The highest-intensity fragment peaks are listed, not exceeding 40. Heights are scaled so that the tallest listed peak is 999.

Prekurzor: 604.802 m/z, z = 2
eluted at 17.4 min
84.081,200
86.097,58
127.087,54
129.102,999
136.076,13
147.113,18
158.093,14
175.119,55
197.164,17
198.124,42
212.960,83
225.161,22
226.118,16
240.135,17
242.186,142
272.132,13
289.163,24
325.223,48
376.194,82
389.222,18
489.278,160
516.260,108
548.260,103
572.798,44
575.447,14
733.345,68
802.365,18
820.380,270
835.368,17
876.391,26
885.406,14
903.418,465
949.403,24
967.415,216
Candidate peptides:
1) LKM(+15.99)SEDLSGGR	99%
PTMs: oxidation on M3
Species: Dreissena polymorpha
Order not fixed by the main ion series: E5-D6
Ions assigned: {"84.081": "immonium K-17", "86.097": "immonium L/I", "158.093": "y1-17", "175.119": "y1", "225.161": "b2-17", "242.186": "b2", "272.132": "y3-17", "289.163": "y3", "325.223": "b3-64", "376.194": "y4", "389.222": "b3", "489.278": "y5", "516.260": "y10-64^2", "548.260": "y10^2", "572.798": "parent-64^2", "733.345": "y7", "802.365": "y8-18", "820.380": "y8", "903.418": "b8-17", "949.403": "y9-18", "967.415": "y9"}

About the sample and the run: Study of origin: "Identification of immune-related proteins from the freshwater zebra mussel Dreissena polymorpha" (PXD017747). Organism(s): Dreissena polymorpha. Digestion enzyme: trypsin. Instrument | Q Exactive HF.